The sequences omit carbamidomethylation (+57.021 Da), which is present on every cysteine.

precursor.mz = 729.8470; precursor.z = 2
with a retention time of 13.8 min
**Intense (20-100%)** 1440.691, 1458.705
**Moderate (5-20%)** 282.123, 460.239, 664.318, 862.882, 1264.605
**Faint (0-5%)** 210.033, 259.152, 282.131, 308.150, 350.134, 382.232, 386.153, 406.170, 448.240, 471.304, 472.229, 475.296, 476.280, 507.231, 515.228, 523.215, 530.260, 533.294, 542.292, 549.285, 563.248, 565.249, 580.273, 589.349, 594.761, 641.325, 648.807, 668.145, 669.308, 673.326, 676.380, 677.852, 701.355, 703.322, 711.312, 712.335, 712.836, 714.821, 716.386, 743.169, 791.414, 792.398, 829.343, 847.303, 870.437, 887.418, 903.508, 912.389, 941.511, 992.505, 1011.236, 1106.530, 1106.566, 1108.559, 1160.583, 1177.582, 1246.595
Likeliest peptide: GHSADSLDSNASVAK - 90%
Modified residues: none
Molecular formula: C58H95N19O25
Monoisotopic mass: 1457.6746 Da
Precursor mass error: +3.3 ppm
Intensity explained: 44%
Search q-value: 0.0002
Measured neutral mass: 1457.679 Da
Stretches of unproven order: D5-D8, A11-K15
Fragment ions: y5 at 475.296 | y6 at 589.349 | y7 at 676.380 | y11 at 1106.530 | y12 at 1177.582 | y13 at 1264.605 | y14++ at 701.355 | b3 at 282.123 | y12-H2O++ at 580.273 | y13-H2O at 1246.595 | prec at 1458.705

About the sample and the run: The sample was sourced from Arabidopsis thaliana. Recorded for this sample: material: seedlings; time: 10 days; extract: anti-GFP immunoprecipitation. Enzymatic digestion was performed using trypsin. The mass spectrometer used was timsTOF Pro, with CID as the fragmentation method.